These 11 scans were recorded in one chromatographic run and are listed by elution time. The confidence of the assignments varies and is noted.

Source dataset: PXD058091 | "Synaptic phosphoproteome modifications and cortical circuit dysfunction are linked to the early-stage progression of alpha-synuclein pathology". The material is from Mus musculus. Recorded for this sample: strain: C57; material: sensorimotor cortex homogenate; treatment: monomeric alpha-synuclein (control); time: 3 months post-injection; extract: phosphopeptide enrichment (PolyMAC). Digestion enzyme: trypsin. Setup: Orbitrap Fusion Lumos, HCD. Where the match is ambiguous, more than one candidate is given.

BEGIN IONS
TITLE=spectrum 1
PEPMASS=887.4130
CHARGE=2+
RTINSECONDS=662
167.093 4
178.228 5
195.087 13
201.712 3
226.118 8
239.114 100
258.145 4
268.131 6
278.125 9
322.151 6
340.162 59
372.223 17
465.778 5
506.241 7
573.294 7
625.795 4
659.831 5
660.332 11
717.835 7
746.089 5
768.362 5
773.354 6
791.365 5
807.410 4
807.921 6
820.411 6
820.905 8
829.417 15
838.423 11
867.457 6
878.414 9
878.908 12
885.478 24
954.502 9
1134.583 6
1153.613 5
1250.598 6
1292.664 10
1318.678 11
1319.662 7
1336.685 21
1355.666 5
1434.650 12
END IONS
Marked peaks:
- 226.118: internal PQ
- 239.114: b2
- 258.145: y2-NH3
- 322.151: b3-H2O
- 340.162: b3
- 372.223: y3
- 506.241: b5-H2O
- 573.294: y5
- 625.795: y11 2+
- 660.332: y6
- 717.835: y13 2+
- 768.362: y14 2+
- 791.365: b8-H3PO4
- 838.423: parent-H3PO4 2+
- 867.457: y8-H2O
- 878.414: parent-H2O 2+
- 878.908: parent-NH3 2+
- 885.478: y8
- 954.502: y9-H3PO4
- 1250.598: y11
- 1336.685: y13-H3PO4
- 1434.650: y13
Leading candidate: THTPSPTS[+79.9663]PKSNSPQK
Assignment confidence: 0.95
PTMs: phosphorylation on S8
Protein match: Adenylyl cyclase-associated protein 2 (Cap2, Q9CYT6)

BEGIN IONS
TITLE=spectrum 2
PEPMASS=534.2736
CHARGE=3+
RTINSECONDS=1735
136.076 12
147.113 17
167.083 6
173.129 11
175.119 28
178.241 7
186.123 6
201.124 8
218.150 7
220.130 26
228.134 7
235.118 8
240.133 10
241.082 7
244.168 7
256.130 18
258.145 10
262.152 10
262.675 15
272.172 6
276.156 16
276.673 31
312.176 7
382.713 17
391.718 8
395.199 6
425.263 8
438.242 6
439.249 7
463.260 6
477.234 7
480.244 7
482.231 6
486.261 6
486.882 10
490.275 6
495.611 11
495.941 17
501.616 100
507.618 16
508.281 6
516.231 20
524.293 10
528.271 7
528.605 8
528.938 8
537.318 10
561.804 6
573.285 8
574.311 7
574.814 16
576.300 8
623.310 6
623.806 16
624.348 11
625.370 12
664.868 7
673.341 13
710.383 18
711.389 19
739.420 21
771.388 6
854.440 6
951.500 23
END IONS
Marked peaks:
- 173.129: internal SI-CO
- 175.119: y1
- 201.124: internal SI
- 220.130: b4-H3PO4 2+
- 276.673: b5-H3PO4 2+
- 312.176: y2
- 382.713: b7-H3PO4 2+
- 425.263: y3
- 439.249: b4-H3PO4
- 501.616: parent-H3PO4 3+
- 528.271: parent-H2O 3+
- 528.605: parent-NH3 3+
- 528.938: parent-NH3 3+ isotope
- 625.370: y5
- 664.868: b12-H3PO4 2+
- 739.420: y6
- 854.440: y7
- 951.500: y8
Leading candidate: RRGS[+79.9663]LPDNSILHR
Assignment confidence: 0.99
PTMs: phosphorylation on S4
Protein match: Sorbin and SH3 domain-containing protein 2 (Sorbs2, Q3UTJ2)

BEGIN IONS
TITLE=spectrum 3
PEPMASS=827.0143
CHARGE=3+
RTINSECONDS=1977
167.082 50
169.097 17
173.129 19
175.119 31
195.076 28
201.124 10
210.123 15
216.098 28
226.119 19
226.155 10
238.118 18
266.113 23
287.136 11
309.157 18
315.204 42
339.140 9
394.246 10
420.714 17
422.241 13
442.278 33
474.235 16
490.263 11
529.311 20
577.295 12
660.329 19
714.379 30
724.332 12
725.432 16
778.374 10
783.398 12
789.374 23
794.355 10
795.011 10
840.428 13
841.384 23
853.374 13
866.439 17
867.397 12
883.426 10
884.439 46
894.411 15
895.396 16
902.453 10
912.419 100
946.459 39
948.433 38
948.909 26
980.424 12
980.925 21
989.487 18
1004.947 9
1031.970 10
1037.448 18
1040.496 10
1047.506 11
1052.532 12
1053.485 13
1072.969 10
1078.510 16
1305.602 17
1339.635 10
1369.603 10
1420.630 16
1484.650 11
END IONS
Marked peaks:
- 175.119: y1
- 238.118: b3-H3PO4
- 309.157: b4-H3PO4
- 422.241: b5-H3PO4
- 490.263: y4
- 577.295: y5
- 660.329: y6-CH4SO
- 724.332: y6
- 789.374: y7-CH4SO
- 794.355: parent-H3PO4 3+
- 853.374: y7
- 948.433: y8-H2O
- 980.424: y19 2+
- 980.925: y19 2+ isotope
- 989.487: y9-CH4SO
- 1053.485: y9
- 1305.602: y13-CH4SO
- 1369.603: y13
- 1420.630: y14-CH4SO
Leading candidate: AS[+79.9663]PALGSGHHDGSGDSLEM[+15.9949]SSLDR
Assignment confidence: 0.90
PTMs: phosphorylation on S2 and oxidation on M19

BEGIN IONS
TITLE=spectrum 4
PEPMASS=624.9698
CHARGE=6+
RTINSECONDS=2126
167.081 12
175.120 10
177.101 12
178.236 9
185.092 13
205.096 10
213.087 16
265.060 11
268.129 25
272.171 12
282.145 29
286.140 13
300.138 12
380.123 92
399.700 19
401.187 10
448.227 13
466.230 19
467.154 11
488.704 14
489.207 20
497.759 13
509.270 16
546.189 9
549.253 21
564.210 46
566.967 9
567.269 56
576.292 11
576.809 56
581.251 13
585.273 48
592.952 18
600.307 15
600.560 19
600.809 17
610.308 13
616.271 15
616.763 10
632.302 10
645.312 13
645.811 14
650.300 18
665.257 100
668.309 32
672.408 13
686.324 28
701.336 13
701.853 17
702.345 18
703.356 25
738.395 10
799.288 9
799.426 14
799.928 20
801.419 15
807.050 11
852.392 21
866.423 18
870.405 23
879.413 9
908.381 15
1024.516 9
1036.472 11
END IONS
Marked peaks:
- 177.101: a2
- 205.096: b2
- 645.312: y11 2+
- 645.811: y11 2+ isotope
- 701.853: y12 2+
- 799.928: y14 2+
Leading candidate: GFQPSRPTAQQEPDGKPASS[+79.9663]PVIMASQTTHKEEK
Assignment confidence: 0.20
Close rivals: GFQPS[+79.9663]RPTAQQEPDGKPASSPVIMASQTTHKEEK, 0.15; GFQPSRPT[+79.9663]AQQEPDGKPASSPVIMASQTTHKEEK, 0.10; another sequence or form, 0.55

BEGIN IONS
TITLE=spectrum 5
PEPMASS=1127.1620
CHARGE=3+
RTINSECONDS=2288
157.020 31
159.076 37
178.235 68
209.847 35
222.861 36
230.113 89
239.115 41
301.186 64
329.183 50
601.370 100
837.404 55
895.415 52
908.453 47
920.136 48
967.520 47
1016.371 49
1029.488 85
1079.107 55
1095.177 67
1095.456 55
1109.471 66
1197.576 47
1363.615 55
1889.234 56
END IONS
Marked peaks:
- 159.076: b2
- 230.113: b3
- 239.115: internal TH
- 301.186: y5 2+
- 329.183: b4
- 601.370: y5
- 837.404: b8
- 908.453: b9
- 967.520: y9-H3PO4
- 1363.615: b13-H2O
Leading candidate: SAAVLEEHAQEDTAQETHLSS[+79.9663]PAES[+79.9663]PQKTK
Assignment confidence: 0.45
Close rivals: SAAVLEEHAQEDTAQETHLS[+79.9663]SPAES[+79.9663]PQKTK, 0.10; another sequence or form, 0.45

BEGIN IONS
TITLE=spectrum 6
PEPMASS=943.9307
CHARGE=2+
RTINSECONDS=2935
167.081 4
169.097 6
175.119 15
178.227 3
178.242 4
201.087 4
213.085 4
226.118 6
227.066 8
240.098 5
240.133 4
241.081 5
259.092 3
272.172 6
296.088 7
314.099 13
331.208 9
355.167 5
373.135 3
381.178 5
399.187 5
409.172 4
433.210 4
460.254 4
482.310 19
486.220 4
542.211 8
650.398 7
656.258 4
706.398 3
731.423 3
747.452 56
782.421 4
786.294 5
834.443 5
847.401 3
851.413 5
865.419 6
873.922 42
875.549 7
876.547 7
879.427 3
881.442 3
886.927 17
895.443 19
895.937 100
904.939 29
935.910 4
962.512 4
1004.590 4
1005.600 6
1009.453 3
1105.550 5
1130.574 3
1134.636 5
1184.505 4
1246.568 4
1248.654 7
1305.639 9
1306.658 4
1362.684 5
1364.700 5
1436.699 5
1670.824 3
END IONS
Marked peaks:
- 175.119: y1
- 227.066: b2-H3PO4
- 314.099: b3-H3PO4
- 373.135: internal NEE
- 460.254: internal PPAPP
- 482.310: y4
- 542.211: b5-H3PO4
- 650.398: y6
- 656.258: b6-H3PO4
- 747.452: y7
- 875.549: y8
- 876.547: y8 isotope
- 1004.590: y9
Leading candidate: [+42.0106]-S[+79.9663]DSLDNEEKPPAPPLR
Assignment confidence: 0.80
Close rivals: [+42.0106]-SDS[+79.9663]LDNEEKPPAPPLR, 0.15
Protein match: Serine/threonine-protein kinase PAK 3 (Pak3, Q61036)

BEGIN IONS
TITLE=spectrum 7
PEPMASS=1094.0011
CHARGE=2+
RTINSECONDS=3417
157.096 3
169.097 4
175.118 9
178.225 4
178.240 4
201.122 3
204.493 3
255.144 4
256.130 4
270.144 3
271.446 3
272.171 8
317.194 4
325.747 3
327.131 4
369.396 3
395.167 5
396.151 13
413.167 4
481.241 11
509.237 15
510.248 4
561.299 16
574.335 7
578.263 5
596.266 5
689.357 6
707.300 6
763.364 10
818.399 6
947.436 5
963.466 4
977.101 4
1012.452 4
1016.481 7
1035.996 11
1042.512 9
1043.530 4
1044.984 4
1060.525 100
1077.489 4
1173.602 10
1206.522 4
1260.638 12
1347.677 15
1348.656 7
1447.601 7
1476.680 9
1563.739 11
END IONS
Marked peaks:
- 175.118: y1
- 201.122: internal LS
- 255.144: y2-NH3
- 272.171: y2
- 327.131: b4-NH3
- 561.299: y5
- 763.364: y7
- 963.466: y9
- 1042.512: y10-H2O
- 1060.525: y10
- 1173.602: y11
- 1206.522: b12-H2O
- 1260.638: y12
- 1347.677: y13
- 1563.739: y15
Leading candidate: QGTGS[+79.9663]LSESSIPSISDTSTPR
Assignment confidence: 0.90
Close rivals: QGT[+79.9663]GSLSESSIPSISDTSTPR, 0.05
PTMs: phosphorylation on S5
Protein match: Voltage-dependent R-type calcium channel subunit alpha-1E (Cacna1e, Q61290)

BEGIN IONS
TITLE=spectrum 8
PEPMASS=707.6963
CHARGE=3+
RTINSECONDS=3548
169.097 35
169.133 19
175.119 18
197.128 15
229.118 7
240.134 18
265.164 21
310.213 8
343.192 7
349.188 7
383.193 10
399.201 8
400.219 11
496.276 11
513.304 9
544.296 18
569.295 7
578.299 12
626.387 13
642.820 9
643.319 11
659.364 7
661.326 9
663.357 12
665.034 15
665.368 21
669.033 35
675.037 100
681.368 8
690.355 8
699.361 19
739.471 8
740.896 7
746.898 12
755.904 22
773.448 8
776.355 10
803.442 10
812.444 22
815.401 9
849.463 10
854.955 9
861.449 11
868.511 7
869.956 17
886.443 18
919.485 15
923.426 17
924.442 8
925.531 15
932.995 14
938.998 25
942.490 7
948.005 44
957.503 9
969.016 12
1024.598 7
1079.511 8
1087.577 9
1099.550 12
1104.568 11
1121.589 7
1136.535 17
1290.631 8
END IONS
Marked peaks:
- 169.097: b2-NH3
- 175.119: y1
- 229.118: internal DL
- 265.164: y4 2+
- 343.192: y6-H3PO4 2+
- 383.193: b4-NH3
- 400.219: b4
- 496.276: b5-NH3
- 513.304: b5
- 578.299: y11-H3PO4 2+
- 626.387: b6
- 642.820: y12-H3PO4 2+
- 675.037: parent-H3PO4 3+
- 699.361: y13-H3PO4 2+
- 739.471: b7
- 755.904: y14-H3PO4 2+
- 812.444: y15-H3PO4 2+
- 868.511: b8
- 869.956: y16-H3PO4 2+
- 919.485: y17-H3PO4 2+
- 925.531: b9
- 948.005: y18-H3PO4 2+
- 1024.598: b10
Leading candidate: KGVDLLLEGVQGESS[+79.9663]PTRR
Assignment confidence: 0.80
Close rivals: KGVDLLLEGVQGES[+79.9663]SPTRR, 0.15
Protein match: Ribosomal protein S6 kinase delta-1 (Rps6kc1, Q8BLK9)
Another precursor seems to contribute: RGTGGVDTAAVGGVFDVSNADR (3+, m/z 707.69): b7 643.319, y6 661.326, y7 776.355, b9 815.401, b10 886.443, y8 923.426, y10 1079.511, b13 1099.550, y11 1136.535

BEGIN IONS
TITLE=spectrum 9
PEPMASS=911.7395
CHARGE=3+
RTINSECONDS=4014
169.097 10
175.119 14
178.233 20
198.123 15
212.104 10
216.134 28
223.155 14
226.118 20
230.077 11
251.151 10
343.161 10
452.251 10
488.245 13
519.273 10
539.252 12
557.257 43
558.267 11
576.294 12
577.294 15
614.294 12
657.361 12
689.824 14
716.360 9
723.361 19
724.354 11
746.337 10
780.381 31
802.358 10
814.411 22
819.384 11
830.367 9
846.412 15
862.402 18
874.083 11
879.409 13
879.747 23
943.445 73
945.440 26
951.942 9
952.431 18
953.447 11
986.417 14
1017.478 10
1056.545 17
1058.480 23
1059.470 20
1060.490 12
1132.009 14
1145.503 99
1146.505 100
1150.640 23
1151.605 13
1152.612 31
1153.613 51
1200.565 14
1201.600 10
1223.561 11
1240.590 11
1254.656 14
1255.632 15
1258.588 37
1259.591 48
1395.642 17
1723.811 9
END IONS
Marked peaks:
- 175.119: y1
- 343.161: internal NDL
- 488.245: b5
- 519.273: y5
- 576.294: y6
- 689.824: y13-NH3 2+
- 716.360: b7
- 723.361: y7
- 780.381: y8
- 943.445: y9
- 1058.480: y10
- 1145.503: y11
- 1146.505: y11 isotope
- 1240.590: b12-H3PO4
- 1258.588: y12
- 1259.591: y12 isotope
- 1395.642: y13
Leading candidate: ASSKNDLQS[+79.9663]PTEHISDYGFGGVMGR
Assignment confidence: 0.90
Close rivals: ASSKNDLQSPT[+79.9663]EHISDYGFGGVMGR, 0.05
PTMs: phosphorylation on S9
Protein match: SLIT-ROBO Rho GTPase-activating protein 3 (Srgap3, Q812A2)

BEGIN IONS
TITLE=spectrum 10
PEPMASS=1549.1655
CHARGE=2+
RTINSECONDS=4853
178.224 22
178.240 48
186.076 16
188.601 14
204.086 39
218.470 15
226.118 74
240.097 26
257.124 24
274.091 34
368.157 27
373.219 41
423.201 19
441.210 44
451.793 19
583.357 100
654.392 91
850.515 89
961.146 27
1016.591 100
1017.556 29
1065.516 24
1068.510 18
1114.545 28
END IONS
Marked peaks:
- 226.118: internal PQ
- 373.219: y3
- 441.210: internal PQSQ
- 583.357: y5
- 654.392: y6
- 850.515: y8
- 1016.591: y10-H3PO4
Leading candidate: EMAPQSQPQEELEMGS[+79.9663]MPS[+79.9663]PVAPLPTR
Assignment confidence: 0.45
Close rivals: EMAPQS[+79.9663]QPQEELEMGSMPS[+79.9663]PVAPLPTR, 0.15; another sequence or form, 0.40

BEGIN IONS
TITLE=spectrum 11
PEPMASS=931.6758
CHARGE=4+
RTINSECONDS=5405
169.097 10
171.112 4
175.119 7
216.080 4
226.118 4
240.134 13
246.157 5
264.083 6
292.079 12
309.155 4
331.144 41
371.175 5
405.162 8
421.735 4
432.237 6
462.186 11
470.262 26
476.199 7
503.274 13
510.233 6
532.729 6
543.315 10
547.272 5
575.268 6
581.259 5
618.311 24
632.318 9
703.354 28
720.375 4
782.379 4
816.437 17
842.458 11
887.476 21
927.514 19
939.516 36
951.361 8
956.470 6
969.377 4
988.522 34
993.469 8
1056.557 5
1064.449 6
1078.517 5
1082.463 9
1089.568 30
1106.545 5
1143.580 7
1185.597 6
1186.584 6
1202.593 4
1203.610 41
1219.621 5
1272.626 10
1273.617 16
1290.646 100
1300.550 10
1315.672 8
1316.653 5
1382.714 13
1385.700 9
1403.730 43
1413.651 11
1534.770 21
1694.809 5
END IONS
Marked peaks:
- 421.735: y8 2+
- 470.262: y9 2+
- 510.233: b5
- 543.315: y5
- 720.375: b7
- 842.458: y8
- 939.516: y9
- 993.469: b10
- 1106.545: b11
- 1219.621: b12
- 1300.550: y24-H2O 2+
Leading candidate: GHDLSPLASDILTNTSGSMDEGDDY[+79.9663]LPPTTPAVEK
Assignment confidence: 0.55
Close rivals: another sequence or form, 0.45